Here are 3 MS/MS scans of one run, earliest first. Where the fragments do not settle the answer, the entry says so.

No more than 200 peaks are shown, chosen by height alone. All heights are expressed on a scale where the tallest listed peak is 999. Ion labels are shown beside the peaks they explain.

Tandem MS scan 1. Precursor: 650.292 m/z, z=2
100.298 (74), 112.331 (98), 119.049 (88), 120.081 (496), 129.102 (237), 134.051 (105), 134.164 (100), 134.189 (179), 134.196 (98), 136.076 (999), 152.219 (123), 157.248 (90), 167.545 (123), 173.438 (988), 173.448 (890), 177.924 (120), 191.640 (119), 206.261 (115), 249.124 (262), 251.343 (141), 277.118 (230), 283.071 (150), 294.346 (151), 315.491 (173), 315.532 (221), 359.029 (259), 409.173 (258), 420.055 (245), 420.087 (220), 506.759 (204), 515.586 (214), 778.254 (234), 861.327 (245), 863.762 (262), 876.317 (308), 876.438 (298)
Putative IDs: no peptide assigned
Neutral mass: 1298.569 Da

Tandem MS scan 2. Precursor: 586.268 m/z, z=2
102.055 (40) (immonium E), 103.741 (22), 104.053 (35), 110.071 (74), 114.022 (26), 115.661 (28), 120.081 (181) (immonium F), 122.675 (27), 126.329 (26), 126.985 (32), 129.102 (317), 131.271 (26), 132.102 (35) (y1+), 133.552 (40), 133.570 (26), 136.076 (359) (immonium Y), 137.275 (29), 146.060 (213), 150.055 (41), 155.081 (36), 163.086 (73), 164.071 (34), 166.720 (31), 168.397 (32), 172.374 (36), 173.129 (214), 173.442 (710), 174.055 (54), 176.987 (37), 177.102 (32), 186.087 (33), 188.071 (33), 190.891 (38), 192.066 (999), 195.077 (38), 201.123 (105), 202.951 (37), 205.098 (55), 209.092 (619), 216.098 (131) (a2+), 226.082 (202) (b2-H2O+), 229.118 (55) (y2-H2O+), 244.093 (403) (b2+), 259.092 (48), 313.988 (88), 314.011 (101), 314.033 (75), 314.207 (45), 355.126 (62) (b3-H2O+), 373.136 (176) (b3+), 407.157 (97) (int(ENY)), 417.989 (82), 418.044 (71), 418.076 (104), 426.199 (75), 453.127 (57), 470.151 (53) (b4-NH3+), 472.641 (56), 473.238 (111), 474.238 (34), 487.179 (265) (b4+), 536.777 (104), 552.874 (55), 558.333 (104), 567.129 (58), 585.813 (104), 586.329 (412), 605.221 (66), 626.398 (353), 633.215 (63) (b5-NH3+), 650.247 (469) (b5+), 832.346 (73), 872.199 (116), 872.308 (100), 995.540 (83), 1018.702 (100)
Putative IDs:
- QDENYFKDI (more likely than not, 65%)
Neutral mass: 1170.521 Da

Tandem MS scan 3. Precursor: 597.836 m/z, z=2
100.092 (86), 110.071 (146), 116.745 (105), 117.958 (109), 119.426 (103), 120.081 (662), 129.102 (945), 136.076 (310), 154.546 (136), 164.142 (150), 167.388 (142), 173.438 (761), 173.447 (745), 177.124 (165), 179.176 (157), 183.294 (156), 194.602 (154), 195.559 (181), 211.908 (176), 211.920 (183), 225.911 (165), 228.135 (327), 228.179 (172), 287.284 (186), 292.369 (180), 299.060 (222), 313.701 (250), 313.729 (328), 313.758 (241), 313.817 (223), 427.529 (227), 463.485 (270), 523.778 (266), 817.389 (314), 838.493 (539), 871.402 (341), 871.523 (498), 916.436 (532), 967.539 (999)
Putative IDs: no peptide assigned
Neutral mass: 1193.657 Da

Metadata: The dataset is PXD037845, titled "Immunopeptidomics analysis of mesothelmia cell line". Taxon: Homo sapiens. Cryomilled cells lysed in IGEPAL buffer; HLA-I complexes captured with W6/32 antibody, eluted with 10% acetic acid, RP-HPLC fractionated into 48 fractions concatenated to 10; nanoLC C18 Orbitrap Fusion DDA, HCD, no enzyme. The experiment did not involve protease digestion of the sample. Which instrument? Orbitrap Fusion.